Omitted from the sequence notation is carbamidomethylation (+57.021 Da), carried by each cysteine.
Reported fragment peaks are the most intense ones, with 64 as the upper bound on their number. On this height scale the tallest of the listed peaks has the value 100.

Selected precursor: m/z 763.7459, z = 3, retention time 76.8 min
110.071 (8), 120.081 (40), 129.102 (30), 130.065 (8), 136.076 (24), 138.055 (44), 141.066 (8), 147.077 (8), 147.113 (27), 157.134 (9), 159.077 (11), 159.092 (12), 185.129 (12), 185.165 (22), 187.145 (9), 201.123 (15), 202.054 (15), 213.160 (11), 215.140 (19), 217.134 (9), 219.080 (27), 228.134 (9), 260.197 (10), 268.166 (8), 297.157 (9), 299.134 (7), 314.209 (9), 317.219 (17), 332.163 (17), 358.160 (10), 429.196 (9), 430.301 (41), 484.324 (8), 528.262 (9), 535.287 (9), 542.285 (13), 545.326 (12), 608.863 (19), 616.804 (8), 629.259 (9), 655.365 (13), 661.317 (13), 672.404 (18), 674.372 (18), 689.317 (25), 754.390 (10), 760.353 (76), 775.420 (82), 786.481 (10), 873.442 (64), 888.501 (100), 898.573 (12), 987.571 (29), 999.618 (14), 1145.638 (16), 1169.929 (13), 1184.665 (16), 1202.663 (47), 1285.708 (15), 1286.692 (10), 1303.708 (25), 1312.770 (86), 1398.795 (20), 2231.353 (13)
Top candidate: AM[+15.9949]LEDIAILTGGTVITEDLGLK
Probability correct: 99%
Formula: C100H173N23O35S
Share of listed intensity explained: 65%
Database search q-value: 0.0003
Precursor neutral mass: 2288.216 Da
Order not shown by the fragments: A1-M2, E4-I6, G12-T13
Interpreted peaks: 147.113 y1, 260.197 y2, 317.219 y3, 430.301 y4, 545.326 y5, 674.372 y6, 775.420 y7, 888.501 y8, 987.571 y9, 1145.638 y11, 1202.663 y12, 1303.708 y13, 219.080 b2, 332.163 b3, 689.317 b6, 760.353 b7, 873.442 b8, 129.102 y1-H2O, 1285.708 y13-H2O, 1286.692 y13-NH3, 1398.795 y14-H2O, 268.166 b3-CH4SO, 661.317 a6, 141.066 TG-H2O internal, 157.134 IA-CO internal, 159.077 TG internal, 185.129 IA internal, 185.165 VI-CO internal, 187.145 LT-CO internal, 201.123 TV internal, 213.160 VI internal, 215.140 LT internal, 314.209 TVI internal, 358.160 LED internal, 429.196 EDIA internal

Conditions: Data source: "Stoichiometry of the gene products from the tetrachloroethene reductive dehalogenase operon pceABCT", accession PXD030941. The enzyme used for digestion was trypsin. The spectra were recorded on Orbitrap Exploris 480.